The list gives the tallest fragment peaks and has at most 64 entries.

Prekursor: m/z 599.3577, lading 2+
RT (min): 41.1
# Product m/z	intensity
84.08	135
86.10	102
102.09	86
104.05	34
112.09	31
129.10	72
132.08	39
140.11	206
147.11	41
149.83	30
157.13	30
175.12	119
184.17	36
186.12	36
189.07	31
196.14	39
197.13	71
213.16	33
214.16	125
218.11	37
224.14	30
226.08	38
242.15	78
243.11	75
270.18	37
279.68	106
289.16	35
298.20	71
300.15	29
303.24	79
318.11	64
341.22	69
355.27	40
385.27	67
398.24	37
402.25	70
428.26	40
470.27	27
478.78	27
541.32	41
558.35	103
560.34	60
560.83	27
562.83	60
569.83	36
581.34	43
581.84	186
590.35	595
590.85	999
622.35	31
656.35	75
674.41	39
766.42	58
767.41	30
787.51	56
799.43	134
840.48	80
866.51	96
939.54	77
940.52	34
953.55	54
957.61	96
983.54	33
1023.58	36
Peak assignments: y1 +R at 175.12; y3 +GG at 289.16; y4 +L at 402.25; y5 +R at 558.35; y5(2+) at 279.68; y8(2+) +VK(prop)D at 478.78; b2 +QL at 242.15; b3 +V at 341.22; y5-17 at 541.32; y6-17 at 656.35; y7-17 at 840.48; y8-17 at 939.54; y8-17(2+) at 470.27; b2-18 at 224.14; b5-18 at 622.35; a2 at 214.16; prec-18(2+) at 590.35; prec-17(2+) at 590.85; int. LV at 213.16; int. K(prop)D at 300.15; immonium L/I at 86.10; immonium R-17 at 112.09
Candidate peptides:
1. QLVK(prop)DRLGGR (0.90)
PTMs: propionylation on K4 | Molecular formula: C51H92N18O15 | Error: +1.6 ppm | Share of listed intensity explained: 53% | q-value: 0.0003 | Taxon: Homo sapiens | Neutral mass: 1196.701 Da

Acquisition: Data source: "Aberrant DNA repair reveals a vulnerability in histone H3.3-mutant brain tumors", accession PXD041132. The sample was taken from Homo sapiens. The sample: strain: U2OS; material: cells (histone gel bands from total extract). The sample was digested using trypsin. The peptide ions were fragmented by HCD; the mass spectrometer was Q Exactive HF.